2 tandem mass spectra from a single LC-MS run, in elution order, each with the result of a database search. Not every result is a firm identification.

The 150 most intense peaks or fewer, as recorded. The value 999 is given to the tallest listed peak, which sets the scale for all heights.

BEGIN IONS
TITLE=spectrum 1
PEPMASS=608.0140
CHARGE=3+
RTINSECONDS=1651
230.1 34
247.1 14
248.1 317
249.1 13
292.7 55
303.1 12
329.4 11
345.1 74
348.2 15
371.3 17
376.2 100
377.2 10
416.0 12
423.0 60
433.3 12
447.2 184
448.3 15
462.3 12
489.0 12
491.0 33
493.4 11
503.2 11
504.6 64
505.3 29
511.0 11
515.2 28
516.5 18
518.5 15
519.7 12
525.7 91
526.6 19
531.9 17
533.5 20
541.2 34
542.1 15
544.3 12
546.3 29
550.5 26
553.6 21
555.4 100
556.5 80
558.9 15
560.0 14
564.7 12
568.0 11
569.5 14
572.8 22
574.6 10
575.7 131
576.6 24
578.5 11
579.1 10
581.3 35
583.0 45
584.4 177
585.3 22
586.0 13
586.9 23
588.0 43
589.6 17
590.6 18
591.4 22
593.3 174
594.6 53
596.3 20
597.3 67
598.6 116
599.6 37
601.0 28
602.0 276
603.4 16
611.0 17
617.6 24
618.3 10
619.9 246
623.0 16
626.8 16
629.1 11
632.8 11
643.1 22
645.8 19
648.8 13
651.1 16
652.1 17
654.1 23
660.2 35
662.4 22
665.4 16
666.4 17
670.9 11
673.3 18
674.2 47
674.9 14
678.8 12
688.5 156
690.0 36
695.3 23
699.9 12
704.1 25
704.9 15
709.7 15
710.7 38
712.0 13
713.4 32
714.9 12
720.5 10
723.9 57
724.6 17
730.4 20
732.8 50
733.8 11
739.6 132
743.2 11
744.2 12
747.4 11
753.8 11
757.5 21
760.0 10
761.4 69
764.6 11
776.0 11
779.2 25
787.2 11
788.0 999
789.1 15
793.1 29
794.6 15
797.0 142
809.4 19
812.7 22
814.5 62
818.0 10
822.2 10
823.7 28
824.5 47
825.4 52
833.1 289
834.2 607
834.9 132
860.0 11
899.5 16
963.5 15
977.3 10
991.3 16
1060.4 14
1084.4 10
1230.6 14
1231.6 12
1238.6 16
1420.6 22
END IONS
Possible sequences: unknown

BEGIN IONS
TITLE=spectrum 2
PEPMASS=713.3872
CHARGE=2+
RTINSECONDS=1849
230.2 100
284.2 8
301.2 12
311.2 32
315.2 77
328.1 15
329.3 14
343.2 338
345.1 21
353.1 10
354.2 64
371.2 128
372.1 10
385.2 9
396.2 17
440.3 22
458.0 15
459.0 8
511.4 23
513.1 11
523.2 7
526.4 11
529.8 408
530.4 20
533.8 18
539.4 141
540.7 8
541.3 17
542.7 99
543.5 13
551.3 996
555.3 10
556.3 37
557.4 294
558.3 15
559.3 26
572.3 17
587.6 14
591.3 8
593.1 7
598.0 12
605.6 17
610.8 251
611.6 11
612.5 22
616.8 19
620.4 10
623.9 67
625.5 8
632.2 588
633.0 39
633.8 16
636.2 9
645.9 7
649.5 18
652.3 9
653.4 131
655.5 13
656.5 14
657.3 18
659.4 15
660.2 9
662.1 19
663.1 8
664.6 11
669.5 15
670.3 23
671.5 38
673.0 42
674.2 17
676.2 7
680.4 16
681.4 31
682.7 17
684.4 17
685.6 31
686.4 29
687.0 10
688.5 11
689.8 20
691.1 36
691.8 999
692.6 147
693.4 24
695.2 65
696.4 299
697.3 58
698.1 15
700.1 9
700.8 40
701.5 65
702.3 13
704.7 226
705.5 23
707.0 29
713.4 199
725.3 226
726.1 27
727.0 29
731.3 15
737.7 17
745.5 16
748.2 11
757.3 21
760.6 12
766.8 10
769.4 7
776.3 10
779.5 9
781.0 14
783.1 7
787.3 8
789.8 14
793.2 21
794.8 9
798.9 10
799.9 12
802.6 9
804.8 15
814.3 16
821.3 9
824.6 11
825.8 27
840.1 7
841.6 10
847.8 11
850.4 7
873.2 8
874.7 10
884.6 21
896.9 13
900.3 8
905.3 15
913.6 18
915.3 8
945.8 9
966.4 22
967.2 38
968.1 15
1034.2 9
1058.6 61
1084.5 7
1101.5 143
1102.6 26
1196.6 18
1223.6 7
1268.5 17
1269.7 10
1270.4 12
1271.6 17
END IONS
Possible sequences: not identified

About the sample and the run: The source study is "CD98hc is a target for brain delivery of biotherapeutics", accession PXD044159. The sample originates from Homo sapiens. Protease: trypsin. MS2 spectra: CID, acquired on Orbitrap Fusion. Fragment m/z values are accurate only to about 0.5.